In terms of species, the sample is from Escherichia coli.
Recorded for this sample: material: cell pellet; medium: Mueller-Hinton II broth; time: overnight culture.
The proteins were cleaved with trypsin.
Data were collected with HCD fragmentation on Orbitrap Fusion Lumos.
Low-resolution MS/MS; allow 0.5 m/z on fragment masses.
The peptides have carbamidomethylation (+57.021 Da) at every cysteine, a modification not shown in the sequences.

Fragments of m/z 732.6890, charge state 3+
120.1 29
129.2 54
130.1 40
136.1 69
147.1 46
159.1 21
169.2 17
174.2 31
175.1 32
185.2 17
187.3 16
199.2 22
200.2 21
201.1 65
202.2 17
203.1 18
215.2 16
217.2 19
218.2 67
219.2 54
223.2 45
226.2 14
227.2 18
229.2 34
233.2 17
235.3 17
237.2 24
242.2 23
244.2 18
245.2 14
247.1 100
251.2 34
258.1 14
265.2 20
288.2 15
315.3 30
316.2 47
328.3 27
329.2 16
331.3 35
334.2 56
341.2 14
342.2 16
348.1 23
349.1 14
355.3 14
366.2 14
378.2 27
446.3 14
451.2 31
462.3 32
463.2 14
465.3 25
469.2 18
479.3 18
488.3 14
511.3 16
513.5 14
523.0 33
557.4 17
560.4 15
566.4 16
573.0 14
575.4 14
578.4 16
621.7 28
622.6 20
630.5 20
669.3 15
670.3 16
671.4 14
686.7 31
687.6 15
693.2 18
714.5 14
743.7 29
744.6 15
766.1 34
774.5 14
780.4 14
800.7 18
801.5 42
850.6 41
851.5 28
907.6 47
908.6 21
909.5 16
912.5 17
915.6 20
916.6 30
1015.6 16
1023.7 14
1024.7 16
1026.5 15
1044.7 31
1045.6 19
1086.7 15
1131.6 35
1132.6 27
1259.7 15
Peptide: MDSYVDLLQSHGGSMIMLAK [99%]
Chemical formula: C94H154N24O30S3
Mass error: +1.2 ppm
Explained intensity: 37%
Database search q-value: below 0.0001
Taxon: Escherichia coli
Order taken from the database: M1-D2, Y4-D6, G12-M15
Interpreted peaks:
mz,ion
147.1,y1 +K
218.2,y2 +A
331.3,y3 +L
462.3,y4 +M
575.4,y5 +I
288.2,y5(2+)
907.6,y9
1044.7,y10 +H
523.0,y10(2+)
1131.6,y11 +S
566.4,y11(2+)
1259.7,y12 +Q
630.5,y12(2+)
686.7,y13(2+) +L
743.7,y14(2+) +L
247.1,b2 +MD
334.2,b3 +S
129.2,y1-H2O
316.2,b3-H2O
469.2,a4 or b8(2+)
557.4,y5-H2O or y11-H2O(2+)
850.6,y16(2+) or y8
136.1,immonium Y
908.6,y9 iso1
1045.6,y10 iso1
1132.6,y11 iso1